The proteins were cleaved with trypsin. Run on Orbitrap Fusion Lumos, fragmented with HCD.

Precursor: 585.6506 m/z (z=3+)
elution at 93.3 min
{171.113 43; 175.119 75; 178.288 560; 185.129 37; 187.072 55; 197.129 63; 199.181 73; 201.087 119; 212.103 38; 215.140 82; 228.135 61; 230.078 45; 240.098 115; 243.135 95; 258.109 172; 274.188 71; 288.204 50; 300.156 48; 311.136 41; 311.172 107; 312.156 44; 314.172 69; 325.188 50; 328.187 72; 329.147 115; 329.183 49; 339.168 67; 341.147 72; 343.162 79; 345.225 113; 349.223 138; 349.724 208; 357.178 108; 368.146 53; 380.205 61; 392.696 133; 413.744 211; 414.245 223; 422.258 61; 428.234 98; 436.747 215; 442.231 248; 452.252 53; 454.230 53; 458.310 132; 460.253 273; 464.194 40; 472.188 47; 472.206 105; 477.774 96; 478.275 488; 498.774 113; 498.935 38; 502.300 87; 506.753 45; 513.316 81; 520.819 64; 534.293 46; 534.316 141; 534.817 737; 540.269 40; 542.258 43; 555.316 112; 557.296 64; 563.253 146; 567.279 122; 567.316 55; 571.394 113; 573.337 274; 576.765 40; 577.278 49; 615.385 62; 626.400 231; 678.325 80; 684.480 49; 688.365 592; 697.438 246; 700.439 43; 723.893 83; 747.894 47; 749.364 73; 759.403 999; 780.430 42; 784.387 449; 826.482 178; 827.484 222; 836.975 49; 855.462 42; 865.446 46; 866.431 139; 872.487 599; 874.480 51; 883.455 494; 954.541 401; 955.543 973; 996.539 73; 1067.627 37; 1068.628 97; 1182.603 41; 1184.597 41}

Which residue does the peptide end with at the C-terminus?
R = arginine.

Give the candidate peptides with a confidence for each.
IEAQLNDVIADLDAVR
Confidence: 0.99

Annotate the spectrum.
759.403,y7
872.487,y8
688.365,y6
883.455,b8
784.387,b7
573.337,y5
460.253,y4
442.231,b4
436.747,y8^2
866.431,b8-17
329.147,int. EAQ
345.225,y3
555.316,b5
428.234,y8-17^2
243.135,b2
215.140,a2
343.162,int. LND
175.119,y1
996.539,b9
328.187,int. DVI
274.188,y2
314.172,b3
380.205,y7^2
300.156,int. IAD
865.446,b8-18
855.462,y8-17
1182.603,b11
311.136,int. EAQ-18

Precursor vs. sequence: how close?
Expected m/z 585.6476; deviation +5.1 ppm.